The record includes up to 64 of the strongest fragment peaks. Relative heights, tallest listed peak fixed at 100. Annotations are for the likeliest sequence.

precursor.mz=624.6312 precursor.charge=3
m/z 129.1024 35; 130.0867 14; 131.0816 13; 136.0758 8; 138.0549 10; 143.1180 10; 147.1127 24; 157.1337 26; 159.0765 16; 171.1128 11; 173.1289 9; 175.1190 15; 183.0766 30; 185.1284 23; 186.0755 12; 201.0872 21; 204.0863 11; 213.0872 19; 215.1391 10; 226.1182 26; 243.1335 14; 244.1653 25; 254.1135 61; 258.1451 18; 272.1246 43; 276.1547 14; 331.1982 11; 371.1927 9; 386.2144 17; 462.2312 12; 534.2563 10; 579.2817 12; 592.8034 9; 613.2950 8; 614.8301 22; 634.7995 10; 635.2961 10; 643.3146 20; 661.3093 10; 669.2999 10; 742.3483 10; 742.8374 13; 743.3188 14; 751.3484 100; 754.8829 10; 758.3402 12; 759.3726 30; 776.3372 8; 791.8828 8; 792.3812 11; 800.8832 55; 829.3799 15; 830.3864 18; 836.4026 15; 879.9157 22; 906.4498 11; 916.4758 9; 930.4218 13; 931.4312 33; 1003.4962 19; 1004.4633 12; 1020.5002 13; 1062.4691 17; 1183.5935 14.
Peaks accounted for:
mz,ion
147.1127,y1 +K
276.1547,y2 +E
906.4498,y7
1020.5002,y8 +N
579.2817,y9++ +H
643.3146,y10++ +Q
751.3484,y12++ +SE
800.8832,y13++ +V
534.2563,y13+++
836.4026,y14++ +A
879.9157,y15++ +S
201.0872,b2 +(+42.01)-AS
272.1246,b3 +A
371.1927,b4 +V
129.1024,y1-H2O
130.0867,y1-NH3
258.1451,y2-H2O
634.7995,y10-NH3++
742.8374,y12-NH3++
791.8828,y13-H2O++
183.0766,b2-H2O
254.1135,b3-H2O
661.3093,b12-NH3++
131.0816,internal SA-CO
143.1180,internal AV-CO
159.0765,internal SA
171.1128,internal AV
635.2961,y10-NH3++ iso1
792.3812,y13-H2O++ iso1
First choice: (+42.01)-ASAVSEQHNFPKEEEK
P(correct): 99%
Alternatives: none in contention
Modifications: acetylation on the N-terminus
Calculated mass: 1870.8697 Da
Measured neutral mass: 1870.872 Da
Probably co-isolated: ALMTADQEGPGR, charge 2, m/z 623.30; its peaks: y1 175.1190, b2 185.1284, y4 386.2144, y7 758.3402, y8 829.3799, y9 930.4218

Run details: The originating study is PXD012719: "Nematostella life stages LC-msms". The sample analysed here came from Nematostella vectensis. Enzyme: trypsin. Recorded with HCD fragmentation (instrument: Q Exactive).